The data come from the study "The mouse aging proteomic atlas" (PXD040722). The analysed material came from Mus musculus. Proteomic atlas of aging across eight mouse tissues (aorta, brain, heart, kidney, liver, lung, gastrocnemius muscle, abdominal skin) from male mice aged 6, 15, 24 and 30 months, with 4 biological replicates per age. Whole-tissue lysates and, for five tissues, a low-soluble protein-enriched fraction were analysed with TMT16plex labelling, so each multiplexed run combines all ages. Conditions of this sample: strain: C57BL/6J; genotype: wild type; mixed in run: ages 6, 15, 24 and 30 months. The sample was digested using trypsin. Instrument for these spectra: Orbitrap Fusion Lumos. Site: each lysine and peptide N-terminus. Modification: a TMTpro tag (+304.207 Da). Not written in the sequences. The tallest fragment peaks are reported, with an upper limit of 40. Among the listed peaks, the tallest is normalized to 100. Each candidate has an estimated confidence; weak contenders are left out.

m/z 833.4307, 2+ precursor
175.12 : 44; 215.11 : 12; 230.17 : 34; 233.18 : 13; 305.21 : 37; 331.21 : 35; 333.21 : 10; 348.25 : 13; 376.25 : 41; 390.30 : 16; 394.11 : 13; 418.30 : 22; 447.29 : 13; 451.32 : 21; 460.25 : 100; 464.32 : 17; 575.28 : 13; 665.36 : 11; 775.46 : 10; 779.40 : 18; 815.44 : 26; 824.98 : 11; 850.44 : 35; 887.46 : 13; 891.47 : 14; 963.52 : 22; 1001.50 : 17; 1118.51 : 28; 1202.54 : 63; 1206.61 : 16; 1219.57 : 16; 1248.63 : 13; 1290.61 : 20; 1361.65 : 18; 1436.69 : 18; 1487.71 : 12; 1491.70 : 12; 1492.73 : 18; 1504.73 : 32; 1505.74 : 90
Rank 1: AAW(diox)NALQDEVGR (confidence 0.90)
Mass error: +1.5 ppm | Share of listed intensity explained: 55% | Cleavages seen: 10 of 11 | From protein: Optic atrophy 3 protein homolog (Opa3, Q505D7) | Position in protein: 117-128 | Precursor neutral mass: 1664.847 Da | Order not shown by the fragments: V10-G11
Peak assignments: 175.12 y1; 215.11 y2-NH3; 305.21 cleaved tag; 331.21 y3; 348.25 a1; 376.25 b1; 447.29 b2; 460.25 y4; 575.28 y5; 665.36 b3; 779.40 b4; 850.44 b5; 887.46 y8; 963.52 b6; 1001.50 y9; 1202.54 y10-NH3; 1206.61 b8; 1219.57 y10; 1290.61 y11